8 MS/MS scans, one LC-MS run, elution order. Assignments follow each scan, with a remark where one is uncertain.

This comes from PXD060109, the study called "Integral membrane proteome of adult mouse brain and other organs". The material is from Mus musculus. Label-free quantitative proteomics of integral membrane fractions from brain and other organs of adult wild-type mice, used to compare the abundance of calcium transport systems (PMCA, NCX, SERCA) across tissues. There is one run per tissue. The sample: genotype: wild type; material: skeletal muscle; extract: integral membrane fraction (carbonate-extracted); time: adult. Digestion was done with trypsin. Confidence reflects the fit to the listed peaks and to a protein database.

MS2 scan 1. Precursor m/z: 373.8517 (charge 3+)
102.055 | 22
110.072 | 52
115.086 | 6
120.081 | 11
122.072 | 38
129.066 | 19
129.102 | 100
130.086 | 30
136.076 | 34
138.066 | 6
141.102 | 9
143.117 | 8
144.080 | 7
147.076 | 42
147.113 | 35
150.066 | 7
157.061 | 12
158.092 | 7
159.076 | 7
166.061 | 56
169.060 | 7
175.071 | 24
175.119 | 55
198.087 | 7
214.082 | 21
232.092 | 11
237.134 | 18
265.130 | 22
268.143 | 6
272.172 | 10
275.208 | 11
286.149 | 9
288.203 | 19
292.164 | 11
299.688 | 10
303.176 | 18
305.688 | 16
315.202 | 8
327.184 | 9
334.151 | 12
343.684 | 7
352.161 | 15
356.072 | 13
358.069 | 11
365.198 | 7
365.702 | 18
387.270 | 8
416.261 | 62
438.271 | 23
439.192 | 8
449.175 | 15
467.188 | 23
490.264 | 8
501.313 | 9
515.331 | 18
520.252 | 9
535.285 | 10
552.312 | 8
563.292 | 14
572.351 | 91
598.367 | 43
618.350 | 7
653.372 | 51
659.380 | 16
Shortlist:
- (fo)-HVSDTNYKK | fairly high, 85%
Mods: formylation on the N-terminus | Calculated mass: 1118.5356 Da | Bonds covered: 8 of 8
Peaks accounted for:
102.055 | 22 ?
110.072 | 52 immonium H
115.086 | 6 ?
120.081 | 11 ?
122.072 | 38 ?
129.066 | 19 ?
129.102 | 100 y1-H2O
130.086 | 30 y1-NH3
136.076 | 34 immonium Y
138.066 | 6 a1
141.102 | 9 ?
143.117 | 8 ?
144.080 | 7 ?
147.076 | 42 ?
147.113 | 35 y1
150.066 | 7 ?
157.061 | 12 ?
158.092 | 7 ?
159.076 | 7 ?
166.061 | 56 b1
169.060 | 7 ?
175.071 | 24 ?
175.119 | 55 ?
198.087 | 7 ?
214.082 | 21 ?
232.092 | 11 ?
237.134 | 18 a2
265.130 | 22 b2
268.143 | 6 ?
272.172 | 10 ?
275.208 | 11 y2
286.149 | 9 ?
288.203 | 19 ?
292.164 | 11 ?
299.688 | 10 ?
303.176 | 18 ?
305.688 | 16 ?
315.202 | 8 ?
327.184 | 9 y5++
334.151 | 12 b3-H2O
343.684 | 7 ?
352.161 | 15 b3
356.072 | 13 ?
358.069 | 11 ?
365.198 | 7 ?
365.702 | 18 ?
387.270 | 8 ?
416.261 | 62 ?
438.271 | 23 y3
439.192 | 8 a4
449.175 | 15 b4-H2O
467.188 | 23 b4
490.264 | 8 ?
501.313 | 9 ?
515.331 | 18 ?
520.252 | 9 ?
535.285 | 10 y4-NH3
552.312 | 8 y4
563.292 | 14 ?
572.351 | 91 ?
598.367 | 43 ?
618.350 | 7 ?
653.372 | 51 ?
659.380 | 16 ?

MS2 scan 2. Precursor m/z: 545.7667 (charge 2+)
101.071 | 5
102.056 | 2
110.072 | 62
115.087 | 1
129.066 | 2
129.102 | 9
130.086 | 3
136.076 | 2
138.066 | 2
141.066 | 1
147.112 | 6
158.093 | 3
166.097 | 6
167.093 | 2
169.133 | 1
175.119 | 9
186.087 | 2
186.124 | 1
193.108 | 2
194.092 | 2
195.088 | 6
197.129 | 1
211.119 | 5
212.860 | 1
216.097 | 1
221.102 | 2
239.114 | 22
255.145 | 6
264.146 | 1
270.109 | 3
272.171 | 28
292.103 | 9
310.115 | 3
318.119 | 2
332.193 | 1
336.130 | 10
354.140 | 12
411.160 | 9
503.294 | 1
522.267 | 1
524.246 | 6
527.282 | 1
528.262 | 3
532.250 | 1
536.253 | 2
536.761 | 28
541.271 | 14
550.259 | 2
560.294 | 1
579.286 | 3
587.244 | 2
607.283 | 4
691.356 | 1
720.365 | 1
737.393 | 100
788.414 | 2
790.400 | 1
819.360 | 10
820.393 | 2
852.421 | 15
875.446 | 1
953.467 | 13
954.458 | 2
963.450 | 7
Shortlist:
- HTDPVPD(cam)PR | medium, 75%
Peaks accounted for:
101.071 | 5 ?
102.056 | 2 ?
110.072 | 62 immonium H
115.087 | 1 ?
129.066 | 2 ?
129.102 | 9 ?
130.086 | 3 ?
136.076 | 2 ?
138.066 | 2 ?
141.066 | 1 ?
147.112 | 6 ?
158.093 | 3 y1-NH3
166.097 | 6 ?
167.093 | 2 ?
169.133 | 1 PV-CO internal
175.119 | 9 y1
186.087 | 2 ?
186.124 | 1 ?
193.108 | 2 ?
194.092 | 2 ?
195.088 | 6 ?
197.129 | 1 PV internal
211.119 | 5 a2
212.860 | 1 ?
216.097 | 1 ?
221.102 | 2 b2-H2O
239.114 | 22 b2
255.145 | 6 y2-NH3
264.146 | 1 ?
270.109 | 3 PD(cam) internal
272.171 | 28 y2
292.103 | 9 ?
310.115 | 3 ?
318.119 | 2 ?
332.193 | 1 ?
336.130 | 10 b3-H2O
354.140 | 12 b3
411.160 | 9 ?
503.294 | 1 ?
522.267 | 1 a5
524.246 | 6 y4-NH3
527.282 | 1 ?
528.262 | 3 ?
532.250 | 1 b5-H2O
536.253 | 2 ?
536.761 | 28 parent-H2O++
541.271 | 14 y4
550.259 | 2 b5
560.294 | 1 ?
579.286 | 3 ?
587.244 | 2 ?
607.283 | 4 ?
691.356 | 1 ?
720.365 | 1 y6-NH3
737.393 | 100 y6
788.414 | 2 ?
790.400 | 1 ?
819.360 | 10 b7
820.393 | 2 ?
852.421 | 15 y7
875.446 | 1 ?
953.467 | 13 y8
954.458 | 2 ?
963.450 | 7 ?

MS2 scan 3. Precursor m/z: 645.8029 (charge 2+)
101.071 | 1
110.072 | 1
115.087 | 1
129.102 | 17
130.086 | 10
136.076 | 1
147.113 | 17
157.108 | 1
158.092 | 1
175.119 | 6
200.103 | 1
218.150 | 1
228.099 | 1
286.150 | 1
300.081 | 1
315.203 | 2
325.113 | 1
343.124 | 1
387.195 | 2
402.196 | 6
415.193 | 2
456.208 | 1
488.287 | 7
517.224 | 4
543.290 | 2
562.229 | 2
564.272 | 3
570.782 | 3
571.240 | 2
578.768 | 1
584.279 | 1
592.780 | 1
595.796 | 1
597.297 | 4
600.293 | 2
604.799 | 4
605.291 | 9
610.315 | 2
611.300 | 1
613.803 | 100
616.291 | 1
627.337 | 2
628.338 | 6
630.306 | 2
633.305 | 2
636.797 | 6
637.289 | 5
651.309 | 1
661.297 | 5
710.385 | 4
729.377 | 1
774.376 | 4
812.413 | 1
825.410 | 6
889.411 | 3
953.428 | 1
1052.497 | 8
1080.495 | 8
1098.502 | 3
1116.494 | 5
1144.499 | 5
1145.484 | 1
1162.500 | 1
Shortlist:
- REEM(ox)VLDD(-h2o)SAK | medium, 65%
- REEM(ox)VLDDS(-h2o)AK | very low, 20%
Protein's organism: Mus musculus
Peaks accounted for (best match):
101.071 | 1 ?
110.072 | 1 ?
115.087 | 1 ?
129.102 | 17 y1-H2O
130.086 | 10 y1-NH3
136.076 | 1 ?
147.113 | 17 y1
157.108 | 1 ?
158.092 | 1 ?
175.119 | 6 ?
200.103 | 1 ?
218.150 | 1 y2
228.099 | 1 ?
286.150 | 1 b2
300.081 | 1 DD(-h2o)S internal
315.203 | 2 ?
325.113 | 1 ?
343.124 | 1 ?
387.195 | 2 a3
402.196 | 6 y4
415.193 | 2 b3
456.208 | 1 ?
488.287 | 7 ?
517.224 | 4 y5
543.290 | 2 ?
562.229 | 2 b4
564.272 | 3 ?
570.782 | 3 ?
571.240 | 2 ?
578.768 | 1 ?
584.279 | 1 ?
592.780 | 1 ?
595.796 | 1 ?
597.297 | 4 b5-CH4SO
600.293 | 2 ?
604.799 | 4 ?
605.291 | 9 ?
610.315 | 2 ?
611.300 | 1 ?
613.803 | 100 parent-CH4SO++
616.291 | 1 ?
627.337 | 2 ?
628.338 | 6 ?
630.306 | 2 y6
633.305 | 2 a5
636.797 | 6 parent-H2O++
637.289 | 5 parent-NH3++
651.309 | 1 ?
661.297 | 5 b5
710.385 | 4 b6-CH4SO
729.377 | 1 y7
774.376 | 4 b6
812.413 | 1 y8-CH4SO
825.410 | 6 b7-CH4SO
889.411 | 3 b7
953.428 | 1 ?
1052.497 | 8 ?
1080.495 | 8 b10-CH4SO
1098.502 | 3 ?
1116.494 | 5 y10-H2O
1144.499 | 5 b10
1145.484 | 1 ?
1162.500 | 1 ?

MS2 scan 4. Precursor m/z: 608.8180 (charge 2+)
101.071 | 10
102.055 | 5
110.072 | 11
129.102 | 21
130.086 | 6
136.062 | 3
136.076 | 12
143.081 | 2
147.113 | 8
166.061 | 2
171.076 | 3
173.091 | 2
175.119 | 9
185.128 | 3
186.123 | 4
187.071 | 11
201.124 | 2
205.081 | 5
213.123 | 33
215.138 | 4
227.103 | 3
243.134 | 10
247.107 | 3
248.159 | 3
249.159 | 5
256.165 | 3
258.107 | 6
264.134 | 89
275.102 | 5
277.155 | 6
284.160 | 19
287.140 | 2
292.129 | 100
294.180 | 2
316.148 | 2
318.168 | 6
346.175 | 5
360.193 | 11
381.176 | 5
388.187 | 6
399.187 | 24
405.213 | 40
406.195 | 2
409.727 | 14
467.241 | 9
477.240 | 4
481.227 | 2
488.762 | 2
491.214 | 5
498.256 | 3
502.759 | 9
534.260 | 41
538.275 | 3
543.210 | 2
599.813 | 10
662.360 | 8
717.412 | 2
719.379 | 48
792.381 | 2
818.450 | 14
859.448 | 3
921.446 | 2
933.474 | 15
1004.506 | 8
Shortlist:
- (fo)-LAADVGKGSSQR | medium, 80%
Peaks accounted for:
101.071 | 10 immonium Q
102.055 | 5 ?
110.072 | 11 ?
129.102 | 21 ?
130.086 | 6 ?
136.062 | 3 ?
136.076 | 12 ?
143.081 | 2 AA internal
147.113 | 8 ?
166.061 | 2 ?
171.076 | 3 ?
173.091 | 2 ?
175.119 | 9 y1
185.128 | 3 a2
186.123 | 4 GK internal
187.071 | 11 AD internal
201.124 | 2 ?
205.081 | 5 ?
213.123 | 33 b2
215.138 | 4 ?
227.103 | 3 ?
243.134 | 10 ?
247.107 | 3 ?
248.159 | 3 ?
249.159 | 5 ?
256.165 | 3 a3
258.107 | 6 AAD internal
264.134 | 89 ?
275.102 | 5 ?
277.155 | 6 ?
284.160 | 19 b3
287.140 | 2 ?
292.129 | 100 ?
294.180 | 2 ?
316.148 | 2 ?
318.168 | 6 ?
346.175 | 5 ?
360.193 | 11 y7++
381.176 | 5 b4-H2O
388.187 | 6 ?
399.187 | 24 b4
405.213 | 40 b9-H2O++
406.195 | 2 ?
409.727 | 14 y8++
467.241 | 9 y9++
477.240 | 4 y4
481.227 | 2 ?
488.762 | 2 ?
491.214 | 5 ?
498.256 | 3 b5
502.759 | 9 y10++
534.260 | 41 y5
538.275 | 3 y11++
543.210 | 2 ?
599.813 | 10 parent-H2O++
662.360 | 8 y6
717.412 | 2 ?
719.379 | 48 y7
792.381 | 2 ?
818.450 | 14 y8
859.448 | 3 ?
921.446 | 2 ?
933.474 | 15 y9
1004.506 | 8 y10

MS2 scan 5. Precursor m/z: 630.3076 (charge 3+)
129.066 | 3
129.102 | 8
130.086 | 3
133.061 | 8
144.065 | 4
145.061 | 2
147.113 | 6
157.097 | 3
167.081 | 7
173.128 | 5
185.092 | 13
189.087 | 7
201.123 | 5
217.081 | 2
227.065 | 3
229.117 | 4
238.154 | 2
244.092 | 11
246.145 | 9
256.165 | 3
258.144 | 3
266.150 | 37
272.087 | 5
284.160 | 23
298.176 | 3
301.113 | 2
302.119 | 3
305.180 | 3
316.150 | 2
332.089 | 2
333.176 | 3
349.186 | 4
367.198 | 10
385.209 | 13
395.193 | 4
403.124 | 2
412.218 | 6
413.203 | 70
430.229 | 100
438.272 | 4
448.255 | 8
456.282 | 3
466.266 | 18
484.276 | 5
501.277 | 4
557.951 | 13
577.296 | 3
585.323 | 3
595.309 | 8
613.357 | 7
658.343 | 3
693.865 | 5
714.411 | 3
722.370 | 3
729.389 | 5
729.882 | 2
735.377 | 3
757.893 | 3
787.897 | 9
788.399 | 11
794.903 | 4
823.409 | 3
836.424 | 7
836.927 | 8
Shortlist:
- DQM(cam)AATEQDKTPLQQK | very low, 20%
- DQMAATEQDK(cam)TPLQQK | very low, 10%
Peaks accounted for (best match):
129.066 | 3 ?
129.102 | 8 y1-H2O
130.086 | 3 y1-NH3
133.061 | 8 ?
144.065 | 4 ?
145.061 | 2 ?
147.113 | 6 y1
157.097 | 3 ?
167.081 | 7 ?
173.128 | 5 ?
185.092 | 13 ?
189.087 | 7 ?
201.123 | 5 ?
217.081 | 2 ?
227.065 | 3 b2-NH3
229.117 | 4 ?
238.154 | 2 ?
244.092 | 11 b2
246.145 | 9 ?
256.165 | 3 ?
258.144 | 3 y2-NH3
266.150 | 37 ?
272.087 | 5 ?
284.160 | 23 ?
298.176 | 3 ?
301.113 | 2 ?
302.119 | 3 ?
305.180 | 3 ?
316.150 | 2 ?
332.089 | 2 ?
333.176 | 3 ?
349.186 | 4 ?
367.198 | 10 ?
385.209 | 13 ?
395.193 | 4 ?
403.124 | 2 ?
412.218 | 6 ?
413.203 | 70 ?
430.229 | 100 ?
438.272 | 4 ?
448.255 | 8 ?
456.282 | 3 ?
466.266 | 18 ?
484.276 | 5 ?
501.277 | 4 ?
557.951 | 13 ?
577.296 | 3 ?
585.323 | 3 ?
595.309 | 8 ?
613.357 | 7 y5
658.343 | 3 y11++
693.865 | 5 y12++
714.411 | 3 y6
722.370 | 3 ?
729.389 | 5 y13++
729.882 | 2 ?
735.377 | 3 ?
757.893 | 3 ?
787.897 | 9 ?
788.399 | 11 ?
794.903 | 4 ?
823.409 | 3 y14++
836.424 | 7 ?
836.927 | 8 ?

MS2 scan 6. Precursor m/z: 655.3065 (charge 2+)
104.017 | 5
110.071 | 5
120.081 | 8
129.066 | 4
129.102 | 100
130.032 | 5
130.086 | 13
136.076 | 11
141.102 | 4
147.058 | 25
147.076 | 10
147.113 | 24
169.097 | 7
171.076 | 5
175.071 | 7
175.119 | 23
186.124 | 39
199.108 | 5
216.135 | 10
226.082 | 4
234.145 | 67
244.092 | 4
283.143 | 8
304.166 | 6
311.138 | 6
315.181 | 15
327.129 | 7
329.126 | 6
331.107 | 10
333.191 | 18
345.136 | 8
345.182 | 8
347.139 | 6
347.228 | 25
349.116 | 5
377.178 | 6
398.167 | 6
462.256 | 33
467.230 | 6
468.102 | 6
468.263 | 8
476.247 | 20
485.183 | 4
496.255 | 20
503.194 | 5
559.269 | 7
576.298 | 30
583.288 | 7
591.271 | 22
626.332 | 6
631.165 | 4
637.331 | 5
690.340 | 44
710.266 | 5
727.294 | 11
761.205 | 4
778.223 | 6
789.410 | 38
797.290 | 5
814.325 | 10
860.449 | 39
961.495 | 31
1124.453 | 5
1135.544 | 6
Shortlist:
- SSC(pam)TAVVDVSDR | fairly high, 90%
Mods: propionamide on C3 | Calculated mass: 1308.5980 Da | Bonds covered: 9 of 11 | Protein's organism: Mus musculus
Peaks accounted for:
104.017 | 5 ?
110.071 | 5 ?
120.081 | 8 ?
129.066 | 4 ?
129.102 | 100 ?
130.032 | 5 ?
130.086 | 13 ?
136.076 | 11 ?
141.102 | 4 ?
147.058 | 25 ?
147.076 | 10 a2
147.113 | 24 ?
169.097 | 7 ?
171.076 | 5 ?
175.071 | 7 b2
175.119 | 23 y1
186.124 | 39 ?
199.108 | 5 ?
216.135 | 10 ?
226.082 | 4 ?
234.145 | 67 ?
244.092 | 4 ?
283.143 | 8 ?
304.166 | 6 ?
311.138 | 6 ?
315.181 | 15 ?
327.129 | 7 ?
329.126 | 6 C(pam)TA-H2O internal
331.107 | 10 b3-H2O
333.191 | 18 ?
345.136 | 8 ?
345.182 | 8 ?
347.139 | 6 C(pam)TA internal
347.228 | 25 ?
349.116 | 5 b3
377.178 | 6 y3
398.167 | 6 ?
462.256 | 33 ?
467.230 | 6 ?
468.102 | 6 ?
468.263 | 8 ?
476.247 | 20 y4
485.183 | 4 ?
496.255 | 20 ?
503.194 | 5 b5-H2O
559.269 | 7 y10-H2O++
576.298 | 30 ?
583.288 | 7 ?
591.271 | 22 y5
626.332 | 6 ?
631.165 | 4 ?
637.331 | 5 ?
690.340 | 44 y6
710.266 | 5 ?
727.294 | 11 ?
761.205 | 4 ?
778.223 | 6 ?
789.410 | 38 y7
797.290 | 5 ?
814.325 | 10 ?
860.449 | 39 y8
961.495 | 31 y9
1124.453 | 5 ?
1135.544 | 6 y10

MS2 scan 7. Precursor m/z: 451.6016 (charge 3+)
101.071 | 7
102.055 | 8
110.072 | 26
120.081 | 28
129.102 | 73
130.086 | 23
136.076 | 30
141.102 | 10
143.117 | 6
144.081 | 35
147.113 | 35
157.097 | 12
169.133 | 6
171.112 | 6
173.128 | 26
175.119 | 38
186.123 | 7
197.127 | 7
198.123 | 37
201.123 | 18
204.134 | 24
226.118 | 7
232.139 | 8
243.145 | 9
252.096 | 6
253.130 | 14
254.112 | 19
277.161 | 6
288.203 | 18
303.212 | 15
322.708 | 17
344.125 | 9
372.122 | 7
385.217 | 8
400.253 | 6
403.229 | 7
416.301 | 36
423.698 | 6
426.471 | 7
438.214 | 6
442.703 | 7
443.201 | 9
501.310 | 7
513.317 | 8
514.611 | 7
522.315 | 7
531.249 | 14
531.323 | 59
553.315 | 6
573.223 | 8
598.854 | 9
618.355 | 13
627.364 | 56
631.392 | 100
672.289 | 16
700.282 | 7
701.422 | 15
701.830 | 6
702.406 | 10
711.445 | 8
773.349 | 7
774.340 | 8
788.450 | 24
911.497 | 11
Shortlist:
- VGTT(fo)RVPLTGPVK | low, 45%
- VGT(fo)TRVPLTGPVK | low, 40%
Protein's organism: Mus musculus
Peaks accounted for (best match):
101.071 | 7 ?
102.055 | 8 ?
110.072 | 26 ?
120.081 | 28 ?
129.102 | 73 a2
130.086 | 23 y1-NH3
136.076 | 30 ?
141.102 | 10 ?
143.117 | 6 ?
144.081 | 35 ?
147.113 | 35 y1
157.097 | 12 b2
169.133 | 6 ?
171.112 | 6 ?
173.128 | 26 ?
175.119 | 38 ?
186.123 | 7 ?
197.127 | 7 ?
198.123 | 37 ?
201.123 | 18 ?
204.134 | 24 ?
226.118 | 7 ?
232.139 | 8 ?
243.145 | 9 ?
252.096 | 6 ?
253.130 | 14 ?
254.112 | 19 ?
277.161 | 6 ?
288.203 | 18 ?
303.212 | 15 ?
322.708 | 17 ?
344.125 | 9 ?
372.122 | 7 ?
385.217 | 8 T(fo)RV internal
400.253 | 6 y4
403.229 | 7 ?
416.301 | 36 ?
423.698 | 6 ?
426.471 | 7 ?
438.214 | 6 ?
442.703 | 7 ?
443.201 | 9 ?
501.310 | 7 y5
513.317 | 8 ?
514.611 | 7 ?
522.315 | 7 ?
531.249 | 14 ?
531.323 | 59 ?
553.315 | 6 ?
573.223 | 8 ?
598.854 | 9 y11++
618.355 | 13 y12-H2O++
627.364 | 56 y12++
631.392 | 100 ?
672.289 | 16 ?
700.282 | 7 ?
701.422 | 15 ?
701.830 | 6 ?
702.406 | 10 ?
711.445 | 8 y7
773.349 | 7 ?
774.340 | 8 ?
788.450 | 24 ?
911.497 | 11 ?

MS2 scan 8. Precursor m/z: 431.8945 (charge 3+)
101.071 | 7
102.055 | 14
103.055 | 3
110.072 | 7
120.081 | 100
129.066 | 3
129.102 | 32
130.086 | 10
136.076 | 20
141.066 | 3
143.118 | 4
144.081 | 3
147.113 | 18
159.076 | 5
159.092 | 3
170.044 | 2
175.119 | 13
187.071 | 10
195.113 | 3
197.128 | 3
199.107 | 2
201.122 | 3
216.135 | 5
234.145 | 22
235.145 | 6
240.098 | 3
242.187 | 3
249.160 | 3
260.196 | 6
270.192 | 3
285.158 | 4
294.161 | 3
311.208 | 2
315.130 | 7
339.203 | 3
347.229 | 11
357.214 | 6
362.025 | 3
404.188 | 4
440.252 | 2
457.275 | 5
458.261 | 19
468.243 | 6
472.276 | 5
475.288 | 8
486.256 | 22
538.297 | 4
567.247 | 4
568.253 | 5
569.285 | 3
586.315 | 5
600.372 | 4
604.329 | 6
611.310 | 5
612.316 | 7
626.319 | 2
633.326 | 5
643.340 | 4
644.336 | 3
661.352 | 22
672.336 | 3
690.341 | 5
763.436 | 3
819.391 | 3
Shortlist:
- KLDEFGEQLSK | high, 99%
Mods: none | Calculated mass: 1292.6612 Da | Bonds covered: 9 of 10 | Peptide ends: one end was not made by the enzyme
Peaks accounted for:
101.071 | 7 immonium Q
102.055 | 14 immonium E
103.055 | 3 ?
110.072 | 7 ?
120.081 | 100 immonium F
129.066 | 3 ?
129.102 | 32 y1-H2O
130.086 | 10 y1-NH3
136.076 | 20 ?
141.066 | 3 ?
143.118 | 4 ?
144.081 | 3 ?
147.113 | 18 y1
159.076 | 5 GE-CO internal
159.092 | 3 ?
170.044 | 2 ?
175.119 | 13 ?
187.071 | 10 GE internal
195.113 | 3 ?
197.128 | 3 ?
199.107 | 2 ?
201.122 | 3 LS internal
216.135 | 5 y2-H2O
234.145 | 22 y2
235.145 | 6 ?
240.098 | 3 ?
242.187 | 3 b2
249.160 | 3 ?
260.196 | 6 ?
270.192 | 3 ?
285.158 | 4 ?
294.161 | 3 ?
311.208 | 2 ?
315.130 | 7 GEQ internal
339.203 | 3 b3-H2O
347.229 | 11 y3
357.214 | 6 b3
362.025 | 3 ?
404.188 | 4 ?
440.252 | 2 ?
457.275 | 5 y4-H2O
458.261 | 19 y4-NH3
468.243 | 6 b4-H2O
472.276 | 5 ?
475.288 | 8 y4
486.256 | 22 b4
538.297 | 4 ?
567.247 | 4 ?
568.253 | 5 ?
569.285 | 3 ?
586.315 | 5 y5-H2O
600.372 | 4 ?
604.329 | 6 y5
611.310 | 5 ?
612.316 | 7 ?
626.319 | 2 ?
633.326 | 5 b5
643.340 | 4 y6-H2O
644.336 | 3 ?
661.352 | 22 y6
672.336 | 3 b6-H2O
690.341 | 5 b6
763.436 | 3 ?
819.391 | 3 b7